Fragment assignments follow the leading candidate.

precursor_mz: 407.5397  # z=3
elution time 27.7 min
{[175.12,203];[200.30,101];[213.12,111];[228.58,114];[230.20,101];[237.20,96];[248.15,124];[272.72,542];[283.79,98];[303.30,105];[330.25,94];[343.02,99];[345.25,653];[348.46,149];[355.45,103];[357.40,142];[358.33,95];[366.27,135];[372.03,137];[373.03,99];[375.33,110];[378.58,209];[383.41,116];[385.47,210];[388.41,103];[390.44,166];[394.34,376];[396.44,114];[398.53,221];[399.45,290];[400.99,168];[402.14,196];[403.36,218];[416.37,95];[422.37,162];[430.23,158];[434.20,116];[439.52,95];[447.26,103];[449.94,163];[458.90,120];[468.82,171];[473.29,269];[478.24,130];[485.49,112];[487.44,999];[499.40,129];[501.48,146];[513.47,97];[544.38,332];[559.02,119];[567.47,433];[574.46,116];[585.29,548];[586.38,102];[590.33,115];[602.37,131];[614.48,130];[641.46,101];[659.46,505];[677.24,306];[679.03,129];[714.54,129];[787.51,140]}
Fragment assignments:
m/z 175.12: y1 +R
m/z 345.25: y3 +GL
m/z 473.29: y4 +K
m/z 544.38: y5 +A
m/z 272.72: y5 2+
m/z 659.46: y6 +D
m/z 787.51: y7 +K
m/z 394.34: y7 2+
m/z 487.44: y9 2+ +GE
m/z 567.47: y10 2+ +C[Carbamidomethyl]
m/z 248.15: b2 +SC[Carbamidomethyl]
m/z 434.20: b4 +GE
m/z 677.24: b6 +KD
m/z 330.25: y6 2+ or b6-H2O 2+
Ranked matches:
* SC[Carbamidomethyl]GEKDAKGLR: firm
Calculated mass: 1219.5979 Da; Matched intensity: 42%; Backbone bonds with an ion: 8 of 10; Protein: mitogen-activated protein kinase kinase kinase (MAP3K5, A0A6J0SJ01); Position in protein: 1001-1011; Taxon: Pogona vitticeps; Precursor neutral mass: 1219.597 Da; Order taken from the database: G3-E4, G9-L10

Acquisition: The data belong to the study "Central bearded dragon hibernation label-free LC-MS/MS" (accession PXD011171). Origin (species): Pogona vitticeps. The study profiles transcriptome and proteome changes across the hibernation season in a reptile, the central bearded dragon. Brain, heart and skeletal muscle were taken from three male animals per time point; proteomics compared late hibernation with 2 months post-arousal using label-free quantification. Enzyme used for proteolysis: trypsin. Source instrument: Orbitrap Fusion Lumos. MS2 resolution: low (0.5 m/z tolerance).